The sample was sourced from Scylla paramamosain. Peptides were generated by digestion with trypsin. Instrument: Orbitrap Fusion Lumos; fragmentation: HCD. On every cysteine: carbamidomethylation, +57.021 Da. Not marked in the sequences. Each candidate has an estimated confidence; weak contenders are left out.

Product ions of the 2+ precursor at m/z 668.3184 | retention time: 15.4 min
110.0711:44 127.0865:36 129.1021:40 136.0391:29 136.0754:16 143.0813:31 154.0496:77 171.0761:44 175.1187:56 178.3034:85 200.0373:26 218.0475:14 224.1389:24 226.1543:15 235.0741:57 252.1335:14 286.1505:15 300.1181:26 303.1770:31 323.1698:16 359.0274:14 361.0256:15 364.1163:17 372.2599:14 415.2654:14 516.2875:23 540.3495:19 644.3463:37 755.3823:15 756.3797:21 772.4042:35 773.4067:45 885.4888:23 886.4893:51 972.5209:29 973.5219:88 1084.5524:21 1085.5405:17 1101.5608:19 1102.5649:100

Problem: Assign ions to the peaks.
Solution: 171.08 b2-CH4SO; 175.12 y1; 235.07 b2; 286.15 y2-NH3; 300.12 b3-CH4SO; 303.18 y2; 364.12 b3; 516.29 y4; 644.35 y5; 755.38 y6-NH3; 772.40 y6; 885.49 y7; 972.52 y8; 1101.56 y9

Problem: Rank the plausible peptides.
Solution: SM[Oxidation]ESLQQNVQR 99%

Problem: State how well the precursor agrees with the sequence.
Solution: The theoretical m/z is 668.3197, which gives an error of -2.0 ppm.